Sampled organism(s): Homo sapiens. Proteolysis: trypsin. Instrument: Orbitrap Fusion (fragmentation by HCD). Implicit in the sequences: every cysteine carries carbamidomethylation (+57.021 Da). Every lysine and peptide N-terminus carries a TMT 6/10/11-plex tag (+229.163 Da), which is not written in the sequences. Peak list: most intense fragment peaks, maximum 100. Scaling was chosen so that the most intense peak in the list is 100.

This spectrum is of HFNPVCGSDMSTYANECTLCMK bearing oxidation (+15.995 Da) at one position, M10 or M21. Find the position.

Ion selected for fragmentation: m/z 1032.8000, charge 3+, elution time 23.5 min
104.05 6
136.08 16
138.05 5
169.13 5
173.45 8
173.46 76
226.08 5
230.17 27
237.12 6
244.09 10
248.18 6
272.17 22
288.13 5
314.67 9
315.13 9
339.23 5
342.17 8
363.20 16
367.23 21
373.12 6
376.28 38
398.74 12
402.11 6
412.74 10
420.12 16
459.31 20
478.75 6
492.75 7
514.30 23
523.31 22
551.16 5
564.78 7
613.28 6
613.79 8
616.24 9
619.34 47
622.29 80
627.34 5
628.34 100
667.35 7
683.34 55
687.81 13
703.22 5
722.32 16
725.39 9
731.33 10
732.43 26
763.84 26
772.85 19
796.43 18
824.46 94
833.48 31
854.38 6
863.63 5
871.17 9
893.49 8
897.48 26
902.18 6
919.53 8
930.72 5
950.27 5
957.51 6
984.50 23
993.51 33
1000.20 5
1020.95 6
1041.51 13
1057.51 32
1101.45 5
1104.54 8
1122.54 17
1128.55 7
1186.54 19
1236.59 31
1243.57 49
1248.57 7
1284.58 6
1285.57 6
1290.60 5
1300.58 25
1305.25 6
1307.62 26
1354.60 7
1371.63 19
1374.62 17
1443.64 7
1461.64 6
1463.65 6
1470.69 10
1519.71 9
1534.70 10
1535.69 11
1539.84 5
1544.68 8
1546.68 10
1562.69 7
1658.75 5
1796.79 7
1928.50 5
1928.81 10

y3 at 683.34, y5 at 897.48 and y6 at 1057.51 can be matched with the modification on M21, but not with it on M10. The modification lies on M21, hence HFNPVCGSDMSTYANECTLCM[+15.9949]K.

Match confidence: 99%
Peak identities: 104.05: imm(M), 136.08: imm(Y), 226.08: internal-NE-H2O, 230.17: tag ion, 244.09: internal-NE, 314.67: b3++, 315.13: internal-ANE, 339.23: a1, 342.17: y3++, 363.20: b4++, 367.23: b1, 376.28: y1, 412.74: b5++, 420.12: internal-CGSD, 459.31: y2-CH4SO, 492.75: b6++, 514.30: b2, 523.31: y2, 564.78: b8++, 613.28: b9-H2O++, 613.79: b9-H2O++ iso1, 616.24: internal-PVCGSD, 619.34: y3-CH4SO, 622.29: b9++, 628.34: b3, 683.34: y3, 687.81: b10++, 722.32: b11-H2O++, 725.39: b4, 731.33: b11++, 732.43: y4-CH4SO, 772.85: b12-H2O++, 796.43: y4, 824.46: b5, 833.48: y5-CH4SO, 854.38: b13-H2O++, 897.48: y5, 984.50: b6, 993.51: y6-CH4SO, 1041.51: b7, 1057.51: y6, 1122.54: y7-CH4SO, 1128.55: b8, 1186.54: y7, 1236.59: y8-CH4SO, 1243.57: b9, 1300.58: y8, 1307.62: y9-CH4SO, 1354.60: y9-NH3, 1371.63: y9, 1374.62: b10, 1443.64: b11-H2O, 1461.64: b11, 1470.69: y10-CH4SO, 1534.70: y10, 1535.69: y10 iso1, 1544.68: b12-H2O, 1562.69: b12, 1796.79: b14